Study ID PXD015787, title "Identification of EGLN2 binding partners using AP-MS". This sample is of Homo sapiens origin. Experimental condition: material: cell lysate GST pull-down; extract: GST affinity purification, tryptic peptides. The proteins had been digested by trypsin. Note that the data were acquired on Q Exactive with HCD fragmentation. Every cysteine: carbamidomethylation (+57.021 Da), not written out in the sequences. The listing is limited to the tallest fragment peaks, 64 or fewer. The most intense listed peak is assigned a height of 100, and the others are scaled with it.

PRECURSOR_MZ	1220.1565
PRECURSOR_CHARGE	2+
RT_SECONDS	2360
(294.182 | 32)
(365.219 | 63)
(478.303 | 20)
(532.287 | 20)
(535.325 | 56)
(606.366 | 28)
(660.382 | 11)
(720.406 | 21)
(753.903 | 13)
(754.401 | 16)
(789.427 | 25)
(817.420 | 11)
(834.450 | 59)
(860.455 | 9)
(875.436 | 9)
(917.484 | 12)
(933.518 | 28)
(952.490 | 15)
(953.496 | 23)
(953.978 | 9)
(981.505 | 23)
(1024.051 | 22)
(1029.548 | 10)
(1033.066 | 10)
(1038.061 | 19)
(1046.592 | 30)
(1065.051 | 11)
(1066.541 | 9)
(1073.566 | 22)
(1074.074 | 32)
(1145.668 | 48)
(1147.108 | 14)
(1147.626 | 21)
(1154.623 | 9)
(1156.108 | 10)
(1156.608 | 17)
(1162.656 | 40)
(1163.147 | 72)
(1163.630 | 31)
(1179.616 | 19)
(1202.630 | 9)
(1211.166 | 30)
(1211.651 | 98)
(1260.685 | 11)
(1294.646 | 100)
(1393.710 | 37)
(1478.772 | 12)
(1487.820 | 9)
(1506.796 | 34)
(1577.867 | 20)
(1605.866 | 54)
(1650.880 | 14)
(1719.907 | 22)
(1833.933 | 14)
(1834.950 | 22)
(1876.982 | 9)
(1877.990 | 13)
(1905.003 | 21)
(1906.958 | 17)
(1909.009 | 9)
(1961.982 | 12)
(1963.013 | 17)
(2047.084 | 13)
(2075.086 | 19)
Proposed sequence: DFLRKEYGGLDVLVNNAGIAFK
Estimated probability: 99%
Alternative assignments: none in contention
Mods: none; Calculated monoisotopic mass: 2438.2958 Da; Protein match: Carbonyl reductase [NADPH] 1 (CBR1, P16152); Neutral mass: 2438.298 Da; Order not fixed by the main ion series: F2-R4
Matched peaks: {"y2": 294.182, "y3": 365.219, "y4": 478.303, "b4": 532.287, "y5": 535.325, "y6": 606.366, "b5": 660.382, "y7": 720.406, "b13 2+": 753.903, "b13 2+ iso1": 754.401, "b6": 789.427, "y8-NH3": 817.420, "y8": 834.450, "b15 2+": 860.455, "b16 2+": 917.484, "y9": 933.518, "b7": 952.490, "b18 2+": 981.505, "y19-NH3 2+": 1024.051, "b19-NH3 2+": 1029.548, "b19 2+": 1038.061, "y10": 1046.592, "b20-NH3 2+": 1065.051, "b9": 1066.541, "b20 2+": 1073.566, "b20 2+ iso1": 1074.074, "y11": 1145.668, "b21 2+": 1147.108, "y21 2+": 1162.656, "y21 2+ iso1": 1163.147, "b10": 1179.616, "p-H2O 2+": 1211.166, "p-NH3 2+": 1211.651, "y12": 1260.685, "b11": 1294.646, "b12": 1393.710, "y15": 1487.820, "b13": 1506.796, "a14": 1577.867, "b14": 1605.866, "y16": 1650.880, "b15": 1719.907, "b16": 1833.933, "b16 iso1": 1834.950, "a17": 1876.982, "a17 iso1": 1877.990, "b17": 1905.003, "b18": 1961.982, "y19-NH3": 2047.084, "b19": 2075.086}